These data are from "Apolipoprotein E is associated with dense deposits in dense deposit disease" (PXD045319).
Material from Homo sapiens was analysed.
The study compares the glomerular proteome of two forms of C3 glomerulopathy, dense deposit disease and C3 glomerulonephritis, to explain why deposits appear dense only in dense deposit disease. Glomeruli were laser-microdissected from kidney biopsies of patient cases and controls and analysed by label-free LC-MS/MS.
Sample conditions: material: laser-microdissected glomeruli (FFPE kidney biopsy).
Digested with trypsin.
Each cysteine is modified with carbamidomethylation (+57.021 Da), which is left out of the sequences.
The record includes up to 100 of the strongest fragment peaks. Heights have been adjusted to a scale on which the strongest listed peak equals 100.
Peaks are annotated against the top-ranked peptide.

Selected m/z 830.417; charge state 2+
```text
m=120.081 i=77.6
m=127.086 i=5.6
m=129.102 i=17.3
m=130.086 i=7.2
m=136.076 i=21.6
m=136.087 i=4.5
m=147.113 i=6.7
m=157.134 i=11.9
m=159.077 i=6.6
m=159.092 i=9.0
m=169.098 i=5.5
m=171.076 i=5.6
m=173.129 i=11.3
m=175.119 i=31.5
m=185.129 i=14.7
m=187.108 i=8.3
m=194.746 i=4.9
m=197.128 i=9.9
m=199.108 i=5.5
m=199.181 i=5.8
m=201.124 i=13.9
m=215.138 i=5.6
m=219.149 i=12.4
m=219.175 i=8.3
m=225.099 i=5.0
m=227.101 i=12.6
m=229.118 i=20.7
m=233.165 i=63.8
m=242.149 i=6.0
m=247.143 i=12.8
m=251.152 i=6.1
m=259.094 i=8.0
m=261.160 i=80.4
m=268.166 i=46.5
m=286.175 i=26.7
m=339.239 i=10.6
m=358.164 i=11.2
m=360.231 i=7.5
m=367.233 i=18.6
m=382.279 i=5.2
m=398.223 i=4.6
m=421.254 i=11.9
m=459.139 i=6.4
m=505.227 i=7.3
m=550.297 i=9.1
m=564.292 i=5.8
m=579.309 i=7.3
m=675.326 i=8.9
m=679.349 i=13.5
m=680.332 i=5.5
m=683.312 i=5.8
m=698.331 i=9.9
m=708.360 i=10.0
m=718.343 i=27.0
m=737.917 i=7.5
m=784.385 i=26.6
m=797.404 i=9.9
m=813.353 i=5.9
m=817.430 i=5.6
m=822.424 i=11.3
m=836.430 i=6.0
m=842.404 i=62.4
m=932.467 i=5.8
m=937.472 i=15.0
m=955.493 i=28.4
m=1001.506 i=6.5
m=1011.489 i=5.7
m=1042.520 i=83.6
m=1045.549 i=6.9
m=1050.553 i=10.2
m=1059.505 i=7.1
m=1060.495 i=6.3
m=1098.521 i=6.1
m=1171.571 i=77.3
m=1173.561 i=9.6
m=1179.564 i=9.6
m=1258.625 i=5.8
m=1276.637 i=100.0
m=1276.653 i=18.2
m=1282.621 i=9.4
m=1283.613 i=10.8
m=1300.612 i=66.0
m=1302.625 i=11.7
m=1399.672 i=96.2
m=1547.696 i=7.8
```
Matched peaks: [(175.12, "y(1) +R"), (421.25, "y(3) +FV"), (550.30, "y(4) +E"), (679.35, "y(5) +E"), (842.40, "y(6) +Y"), (955.49, "y(7) +I"), (1042.52, "y(8) +S"), (1171.57, "y(9) +E"), (1300.61, "y(10) +E"), (1399.67, "y(11) +V"), (261.16, "b(2) +IF"), (360.23, "b(3) +V"), (937.47, "y(7)-H2O"), (233.17, "a(2)"), (173.13, "int(SI-CO)"), (201.12, "int(SI)"), (219.15, "int(FV-CO)"), (229.12, "int(VE)"), (247.14, "int(FV)"), (259.09, "int(EE)"), (358.16, "int(VEE)"), (505.23, "int(FVEE)"), (120.08, "F immonium"), (136.08, "Y immonium")]
Candidate peptides:
#1 IFVEESIYEEFVR [99%]
PTMs: none
Molecular formula: C78H114N16O24
Calculated mass: 1658.8192 Da
Backbone bonds with an ion: 10 of 12
Source protein: Retinal dehydrogenase 2 (ALDH1A2, O94788)